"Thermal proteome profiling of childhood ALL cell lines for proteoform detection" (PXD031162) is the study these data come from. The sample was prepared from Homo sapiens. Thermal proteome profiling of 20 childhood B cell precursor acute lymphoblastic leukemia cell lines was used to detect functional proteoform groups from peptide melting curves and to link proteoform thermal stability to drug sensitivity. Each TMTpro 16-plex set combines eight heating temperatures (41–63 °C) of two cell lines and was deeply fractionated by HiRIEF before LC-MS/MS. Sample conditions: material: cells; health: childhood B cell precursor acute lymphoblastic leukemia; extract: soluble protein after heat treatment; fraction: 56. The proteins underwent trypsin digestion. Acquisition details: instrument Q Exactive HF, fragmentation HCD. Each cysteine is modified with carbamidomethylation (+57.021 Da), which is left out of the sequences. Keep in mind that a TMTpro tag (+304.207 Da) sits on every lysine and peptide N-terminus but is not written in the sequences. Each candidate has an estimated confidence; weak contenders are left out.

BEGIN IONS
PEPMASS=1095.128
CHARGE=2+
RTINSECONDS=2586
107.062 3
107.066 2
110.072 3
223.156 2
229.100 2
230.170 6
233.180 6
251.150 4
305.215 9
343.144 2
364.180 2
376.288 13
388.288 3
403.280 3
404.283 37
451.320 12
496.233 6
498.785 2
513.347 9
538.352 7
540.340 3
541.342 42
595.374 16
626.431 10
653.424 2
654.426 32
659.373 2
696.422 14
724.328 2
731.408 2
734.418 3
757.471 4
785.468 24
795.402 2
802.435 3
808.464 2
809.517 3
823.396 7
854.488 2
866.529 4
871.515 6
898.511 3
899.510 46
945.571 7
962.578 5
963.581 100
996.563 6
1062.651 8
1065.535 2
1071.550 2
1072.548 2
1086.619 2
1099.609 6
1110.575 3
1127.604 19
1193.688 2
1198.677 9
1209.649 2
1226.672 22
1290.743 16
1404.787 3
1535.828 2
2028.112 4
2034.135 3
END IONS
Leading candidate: VHLMNPMVPGLTGSK
Certainty: 99%
Runners-up: n/a
Mods: only the fixed ones; Theoretical neutral mass: 2188.2357 Da; Bonds covered: 13 of 14; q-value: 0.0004; Neutral mass: 2188.241 Da; Order not fixed by the main ion series: G10-L11
Peak annotations: 110.072 is imm H, 223.156 is internal HL-CO, 229.100 is internal PM, 251.150 is internal HL, 305.215 is tag ion, 343.144 is internal MNP, 376.288 is a1, 404.283 is b1, 451.320 is y1, 496.233 is internal HLMN, 513.347 is a2, 538.352 is y2, 541.342 is b2, 595.374 is y3, 626.431 is a3, 654.426 is b3, 696.422 is y4, 757.471 is a4, 785.468 is b4, 866.529 is y6, 871.515 is a5, 899.510 is b5, 945.571 is y7-H2O, 963.581 is y7, 996.563 is b6, 1062.651 is y8, 1086.619 is p-NH3²⁺, 1099.609 is a7, 1110.575 is b7-NH3, 1127.604 is b7, 1193.688 is y9, 1198.677 is a8, 1209.649 is b8-NH3, 1226.672 is b8, 1290.743 is y10, 1404.787 is y11, 1535.828 is y12